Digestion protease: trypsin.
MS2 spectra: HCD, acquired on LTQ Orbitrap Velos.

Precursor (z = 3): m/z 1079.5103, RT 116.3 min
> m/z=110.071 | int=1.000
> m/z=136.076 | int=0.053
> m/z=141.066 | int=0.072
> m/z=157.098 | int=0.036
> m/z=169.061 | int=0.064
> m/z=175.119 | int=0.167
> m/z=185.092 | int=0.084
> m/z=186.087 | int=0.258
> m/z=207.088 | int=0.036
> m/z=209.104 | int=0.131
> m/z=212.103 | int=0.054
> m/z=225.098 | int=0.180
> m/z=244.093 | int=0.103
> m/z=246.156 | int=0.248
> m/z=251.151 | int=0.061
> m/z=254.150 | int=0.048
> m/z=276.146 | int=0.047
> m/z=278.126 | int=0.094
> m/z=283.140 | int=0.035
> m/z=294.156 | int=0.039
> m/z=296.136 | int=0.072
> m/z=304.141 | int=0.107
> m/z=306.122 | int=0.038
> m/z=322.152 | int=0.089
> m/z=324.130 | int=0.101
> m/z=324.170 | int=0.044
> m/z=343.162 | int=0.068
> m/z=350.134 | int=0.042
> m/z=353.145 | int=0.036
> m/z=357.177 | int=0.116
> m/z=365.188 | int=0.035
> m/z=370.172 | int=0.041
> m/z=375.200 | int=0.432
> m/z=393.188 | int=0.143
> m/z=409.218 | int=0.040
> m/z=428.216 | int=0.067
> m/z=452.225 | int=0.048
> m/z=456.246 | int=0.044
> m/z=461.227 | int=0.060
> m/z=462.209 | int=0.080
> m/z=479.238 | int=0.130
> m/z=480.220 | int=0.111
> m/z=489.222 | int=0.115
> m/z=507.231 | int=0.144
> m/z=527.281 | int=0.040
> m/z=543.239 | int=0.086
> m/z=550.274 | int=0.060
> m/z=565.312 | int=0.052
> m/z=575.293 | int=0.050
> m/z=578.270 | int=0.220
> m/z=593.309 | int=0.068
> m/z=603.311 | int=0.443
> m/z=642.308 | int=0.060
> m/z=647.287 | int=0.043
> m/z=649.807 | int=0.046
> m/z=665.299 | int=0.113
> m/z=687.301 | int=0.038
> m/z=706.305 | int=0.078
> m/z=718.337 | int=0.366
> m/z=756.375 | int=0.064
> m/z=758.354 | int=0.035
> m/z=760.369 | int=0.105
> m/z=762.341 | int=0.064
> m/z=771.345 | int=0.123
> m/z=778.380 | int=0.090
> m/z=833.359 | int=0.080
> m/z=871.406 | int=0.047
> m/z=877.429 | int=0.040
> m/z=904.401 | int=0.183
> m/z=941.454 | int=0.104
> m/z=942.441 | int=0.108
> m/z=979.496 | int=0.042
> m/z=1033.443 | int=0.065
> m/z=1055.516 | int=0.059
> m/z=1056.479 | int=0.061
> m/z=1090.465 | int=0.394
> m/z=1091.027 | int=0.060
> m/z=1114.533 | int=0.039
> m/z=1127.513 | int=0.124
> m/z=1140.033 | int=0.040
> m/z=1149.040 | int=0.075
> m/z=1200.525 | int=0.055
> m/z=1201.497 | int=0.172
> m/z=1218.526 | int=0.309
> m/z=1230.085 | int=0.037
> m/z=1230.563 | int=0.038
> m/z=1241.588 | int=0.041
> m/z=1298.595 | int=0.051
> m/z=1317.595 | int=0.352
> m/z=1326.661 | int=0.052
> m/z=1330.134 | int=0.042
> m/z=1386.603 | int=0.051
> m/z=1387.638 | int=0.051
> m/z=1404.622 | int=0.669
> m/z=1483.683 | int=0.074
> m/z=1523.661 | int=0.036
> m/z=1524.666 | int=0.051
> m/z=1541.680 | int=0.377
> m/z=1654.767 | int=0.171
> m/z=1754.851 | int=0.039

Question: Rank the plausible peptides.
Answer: ANPSHASLYN[Deamidated]ALQDVLHSVQGEADDLDEAR
P(correct): 98%
Lower-ranked matches: none in contention

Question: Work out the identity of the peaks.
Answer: 175.119 (y1) | 246.156 (y2) | 375.200 (y3) | 603.311 (y5) | 718.337 (y6) | 833.359 (y7) | 904.401 (y8) | 1033.443 (y9) | 1090.465 (y10) | 1218.526 (y11) | 1317.595 (y12) | 1404.622 (y13) | 1541.680 (y14) | 771.345 (y14^2+) | 1654.767 (y15) | 877.429 (y16^2+) | 1055.516 (y19^2+) | 1091.027 (y20^2+) | 1330.134 (y24^2+) | 186.087 (b2) | 283.140 (b3) | 370.172 (b4) | 507.231 (b5) | 578.270 (b6) | 665.299 (b7) | 778.380 (b8) | 941.454 (b9) | 1056.479 (b10) | 1127.513 (b11) | 1483.683 (b14) | 1200.525 (y11-H2O) | 1201.497 (y11-NH3) | 1386.603 (y13-H2O) | 1523.661 (y14-H2O) | 1524.666 (y14-NH3) | 762.341 (y14-H2O^2+) | 1140.033 (y21-NH3^2+) | 169.061 (b2-NH3) | 353.145 (b4-NH3) | 489.222 (b5-H2O) | 647.287 (b7-H2O) | 760.369 (b8-H2O) | 479.238 (a5) | 550.274 (a6) | 157.098 (int(PS-CO)) | 185.092 (int(PS)) | 207.088 (int(SH-H2O)) | 209.104 (int(HA)) | 212.103 (int(NP)) | 225.098 (int(SH)) | 244.093 (int(QD)) | 251.151 (int(LH)) | 278.126 (int(SHA-H2O)) | 296.136 (int(SHA)) | 304.141 (int(PSH-H2O)) | 322.152 (int(PSH)) | 343.162 (int(QDV)) | 350.134 (int(YN[Deamidated]A)) | 357.177 (int(LQD)) | 393.188 (int(PSHA)) | 409.218 (int(HASL)) | 428.216 (int(N[Deamidated]ALQ)) | 452.225 (int(HSVQ)) | 456.246 (int(LQDV)) | 480.220 (int(PSHAS)) | 593.309 (int(PSHASL)) | 110.071 (imm H) | 136.076 (imm Y)